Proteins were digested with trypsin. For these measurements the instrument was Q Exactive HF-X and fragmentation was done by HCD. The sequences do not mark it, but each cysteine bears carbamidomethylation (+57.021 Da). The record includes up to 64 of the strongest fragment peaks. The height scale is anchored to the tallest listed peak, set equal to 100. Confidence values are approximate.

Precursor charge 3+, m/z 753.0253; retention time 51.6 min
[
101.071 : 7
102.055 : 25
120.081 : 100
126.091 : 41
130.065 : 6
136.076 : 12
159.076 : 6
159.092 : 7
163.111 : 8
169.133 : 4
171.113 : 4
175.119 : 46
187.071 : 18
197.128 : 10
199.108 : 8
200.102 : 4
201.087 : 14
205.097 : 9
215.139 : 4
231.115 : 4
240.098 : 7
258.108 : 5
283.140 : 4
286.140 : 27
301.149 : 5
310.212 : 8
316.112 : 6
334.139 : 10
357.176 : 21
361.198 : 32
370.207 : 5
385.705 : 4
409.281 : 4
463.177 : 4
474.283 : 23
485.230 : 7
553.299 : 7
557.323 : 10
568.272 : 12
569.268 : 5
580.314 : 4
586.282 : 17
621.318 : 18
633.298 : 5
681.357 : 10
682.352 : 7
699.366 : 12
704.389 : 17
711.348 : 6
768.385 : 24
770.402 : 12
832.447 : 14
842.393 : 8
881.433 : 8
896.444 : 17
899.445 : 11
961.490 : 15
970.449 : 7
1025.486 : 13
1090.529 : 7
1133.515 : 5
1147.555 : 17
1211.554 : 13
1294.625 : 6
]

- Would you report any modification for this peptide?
  Yes, record acetylation on K2 and oxidation on M15.

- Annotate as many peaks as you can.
  175.119  y1 +R
361.198  y2 +W
474.283  y3 +L
621.318  y4 +M[+15.9949]
768.385  y5 +F
896.444  y6 +Q
1025.486  y7 +E
1211.554  y9 +GE
286.140  b2 +DK[+42.0106]
357.176  b3 +A
485.230  b4 +Q
586.282  b5 +T
699.366  b6 +L
770.402  b7 +A
385.705  b7^2+
899.445  b8 +E
557.323  y4-CH4SO
704.389  y5-CH4SO
832.447  y6-CH4SO
961.490  y7-CH4SO
1090.529  y8-CH4SO
1147.555  y9-CH4SO
1294.625  y10-CH4SO
568.272  b5-H2O
681.357  b6-H2O
881.433  b8-H2O
159.076  GE-CO internal
187.071  GE internal
197.128  TL-H2O internal
200.102  AQ internal
201.087  AE internal
205.097  FG internal
215.139  TL internal
240.098  EQ-H2O internal
258.108  EQ internal
283.140  AQT-H2O internal
301.149  AQT internal
316.112  GEE internal
334.139  EFG internal
370.207  K[+42.0106]AQ internal
101.071  Imm-Q
102.055  Imm-E
120.081  Imm-F
126.091  Imm-K(ac)-NH3
159.092  Imm-W

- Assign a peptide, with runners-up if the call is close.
  DK[+42.0106]AQTLAEFGEEQFM[+15.9949]LWR - firm

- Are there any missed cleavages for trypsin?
  Count: 0.

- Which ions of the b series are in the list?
  b2, b3, b4, b5, b6, b7 and b8.

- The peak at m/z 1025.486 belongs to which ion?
  m/z 1025.486 is due to y7, that is, the last 7 residues (EQFMLWR), charge 1+.